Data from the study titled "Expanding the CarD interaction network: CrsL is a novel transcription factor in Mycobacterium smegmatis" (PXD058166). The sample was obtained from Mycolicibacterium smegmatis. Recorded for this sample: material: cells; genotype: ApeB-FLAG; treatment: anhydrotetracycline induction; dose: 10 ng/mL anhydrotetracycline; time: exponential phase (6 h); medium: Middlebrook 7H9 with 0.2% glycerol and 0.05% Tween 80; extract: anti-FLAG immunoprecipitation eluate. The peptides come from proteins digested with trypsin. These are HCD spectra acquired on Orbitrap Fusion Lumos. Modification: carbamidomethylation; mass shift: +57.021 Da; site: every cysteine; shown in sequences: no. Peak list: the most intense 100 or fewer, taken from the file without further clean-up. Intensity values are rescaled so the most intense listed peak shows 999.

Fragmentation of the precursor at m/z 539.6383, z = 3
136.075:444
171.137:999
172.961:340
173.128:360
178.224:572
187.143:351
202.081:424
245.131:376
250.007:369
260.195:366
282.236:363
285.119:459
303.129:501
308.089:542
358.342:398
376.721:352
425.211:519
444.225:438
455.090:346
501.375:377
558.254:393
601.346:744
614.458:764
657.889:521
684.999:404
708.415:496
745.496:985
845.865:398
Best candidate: SNTLNNDIMLIKLK (99%)
Mods: none | Elemental formula: C70H125N19O22S | Monoisotopic mass: 1615.8967 Da | Mass error: -2.3 ppm | Explained intensity: 44% | Bond coverage: 7 of 13 | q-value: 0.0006 | Source protein: Serine protease 1 (PRSS1, P00760) | Residues: 101-114 | Taxon: Bos taurus | Observed mass: 1615.893 Da | Peptide ends: one end was not made by the enzyme | Order taken from the database: S1-N2, N5-I8, I11-K12, L13-K14
Fragment assignments: 260.195: y2 | 501.375: y4 | 614.458: y5 | 745.496: y6 | 601.346: y10++ | 657.889: y11++ | 708.415: y12++ | 202.081: b2 | 303.129: b3 | 285.119: b3-H2O | 245.131: internal IM